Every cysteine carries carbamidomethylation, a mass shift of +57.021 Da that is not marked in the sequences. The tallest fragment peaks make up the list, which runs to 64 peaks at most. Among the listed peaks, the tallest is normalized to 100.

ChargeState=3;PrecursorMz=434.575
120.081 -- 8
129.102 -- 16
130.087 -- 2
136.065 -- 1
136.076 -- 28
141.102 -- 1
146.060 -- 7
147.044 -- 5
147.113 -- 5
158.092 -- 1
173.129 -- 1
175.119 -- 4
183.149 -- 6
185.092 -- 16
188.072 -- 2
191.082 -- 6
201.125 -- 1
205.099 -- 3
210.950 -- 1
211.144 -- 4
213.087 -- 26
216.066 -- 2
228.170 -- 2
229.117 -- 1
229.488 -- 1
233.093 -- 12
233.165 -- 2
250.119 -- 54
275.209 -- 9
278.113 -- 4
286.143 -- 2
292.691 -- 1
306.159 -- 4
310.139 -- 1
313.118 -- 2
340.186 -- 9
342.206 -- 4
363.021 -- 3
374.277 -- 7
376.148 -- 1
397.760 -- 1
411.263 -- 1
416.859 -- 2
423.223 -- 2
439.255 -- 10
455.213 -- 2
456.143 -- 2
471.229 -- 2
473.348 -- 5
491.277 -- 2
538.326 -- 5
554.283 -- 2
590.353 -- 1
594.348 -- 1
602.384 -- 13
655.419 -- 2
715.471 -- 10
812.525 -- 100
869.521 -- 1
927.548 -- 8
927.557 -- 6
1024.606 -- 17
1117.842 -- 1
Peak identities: 147.113 y1, 275.209 y2, 374.277 y3, 473.348 y4, 602.384 y5, 715.471 y6, 812.525 y7, 927.548 y8, 1024.606 y9, 342.206 y9+++, 594.348 y10++, 278.113 b2, 129.102 y1-H2O, 130.087 y1-NH3, 292.691 y5-H2O++, 397.760 y7-H2O++, 250.119 a2, 183.149 int(PL-CO), 185.092 int(PD-CO), 201.125 int(EV-CO), 211.144 int(PL), 213.087 int(PD), 228.170 int(VK), 229.117 int(EV), 310.139 int(PDP), 340.186 int(PLE), 376.148 int(YPD), 423.223 int(PDPL), 439.255 int(PLEV), 455.213 int(DPLE), 538.326 int(PLEVV), 136.076 Imm-Y
Peptide candidates:
1. NYPDPLEVVKK, 0.99
Calculated mass: 1300.7027 Da; Share of listed intensity explained: 80%; Bond coverage: 10 of 10; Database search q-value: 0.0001; Protein match: Isoleucine--tRNA ligase, cytoplasmic (LOC113503469, A0A7E5WKN8); Taxon: Trichoplusia ni; Observed mass: 1300.703 Da; Residues the ladder does not order: none

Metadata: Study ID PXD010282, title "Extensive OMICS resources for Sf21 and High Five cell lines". Organisms in this study: Spodoptera frugiperda and Trichoplusia ni. Sample details: strain: High Five; material: cells; extract: tryptic peptides, high pH reversed-phase prefractionated; method: MaxQuant Andromeda peak list, HCD FTMS. Digestion: trypsin. The peak lists were processed by MaxQuant, which moves fragments of known charge to their 1+ m/z.